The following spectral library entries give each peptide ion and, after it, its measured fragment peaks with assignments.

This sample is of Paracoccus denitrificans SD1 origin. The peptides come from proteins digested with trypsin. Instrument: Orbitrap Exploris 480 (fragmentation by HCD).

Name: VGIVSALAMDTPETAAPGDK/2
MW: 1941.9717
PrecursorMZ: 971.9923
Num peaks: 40
225.160 51
240.134 56 internal AAP
270.181 380 b3
272.160 53 internal SAL
297.156 112 internal AAPG
319.161 54 y3
339.203 69
341.255 105 a4
343.197 79 internal SALA
357.213 54 internal GIVS
369.250 75 b4
371.229 51 internal IVSA
398.202 53 y4-H2O
410.239 270
416.214 999 y4
424.256 54
428.248 171
442.266 63
487.251 274 y5
509.309 107 b6-H2O
523.325 70
527.319 196 b6
541.335 146
558.288 90 y6
598.357 70
612.374 128
640.404 97 b7
659.335 115 y7
711.441 103 b8
817.341 61
885.430 427 y9
888.380 61
986.478 285 y10
1101.505 352 y11
1225.586 52
1232.547 536 y12
1303.584 691 y13
1416.668 363 y14
1487.705 158 y15
1574.737 280 y16
Match probability: 0.99

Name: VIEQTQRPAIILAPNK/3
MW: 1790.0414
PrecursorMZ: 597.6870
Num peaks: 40
129.102 170 y1-H2O
136.076 123
147.113 109 y1
159.091 97
175.119 75
185.165 999 a2
212.103 124 internal PN
213.160 319 b2
230.114 58 internal QT
240.097 73
249.159 75
261.156 73 y2
283.141 74 internal APN
311.134 66
340.198 75 y3-H2O
341.180 86 y3-NH3
358.208 662 y3
429.246 188 y4
469.206 88
519.290 77
542.330 135 y5
610.877 83 y11 2+
655.415 82 y6
661.399 172 y12 2+
716.913 78 y13-NH3 2+
725.433 167 y13 2+
725.931 192 y13 2+ 13C
780.946 69 y14-H2O 2+
781.449 91 y14-H2O 2+ 13C
789.952 805 y14 2+
818.420 72
846.494 185 y15 2+
906.475 59
917.490 68
924.489 56
1037.571 75
1092.651 66
1150.665 85
1193.709 85
1221.693 330
Match probability: 0.99

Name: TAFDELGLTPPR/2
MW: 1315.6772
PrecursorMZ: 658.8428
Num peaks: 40
97.365 95
102.055 166 immonium E
120.081 587 immonium F
129.102 236
136.076 129
142.123 134
143.118 139
145.097 520 a2
159.091 110
173.092 478 b2
175.119 187 y1
187.144 519 internal LT-CO
197.128 360 internal LT-H2O
203.103 112
204.134 342
215.139 380 internal LT
231.097 170
245.076 90 internal DE
263.102 180 internal FD
317.219 189
326.171 96
369.224 716 y3
392.145 175 internal FDE
417.161 104
430.302 89
435.185 90 b4
470.271 388 y4
501.339 111
583.356 174 y5
640.377 999 y6
654.271 106
673.387 393
753.462 440 y7
786.476 242
882.507 265 y8
972.533 357
997.531 416 y9
1101.575 267
1144.600 317 y10
1202.628 157
Match probability: 0.99

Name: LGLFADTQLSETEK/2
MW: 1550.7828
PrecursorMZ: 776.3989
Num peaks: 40
120.081 708 immonium F
129.103 174 y1-H2O
136.076 297
143.118 140 a2
147.113 144 y1
159.092 183
171.113 389 b2
175.119 233
191.118 138
200.139 211
204.134 175
232.140 300
233.164 216
235.144 170
239.176 133
284.197 721 b3
318.181 247 internal GLF
319.158 139
377.203 195 y3
389.218 204 internal GLFA
395.203 130
403.271 202
506.247 155 y4
526.231 137
539.246 149
593.277 476 y5
706.362 352 y6
738.399 161
834.419 181 y7
917.449 380 y8-H2O
918.451 542
935.466 421 y8
995.536 150
1050.494 783 y9
1104.523 181
1110.558 171
1121.531 999 y10
1268.602 619 y11
1289.551 150
1438.707 134 y13
Match probability: 0.99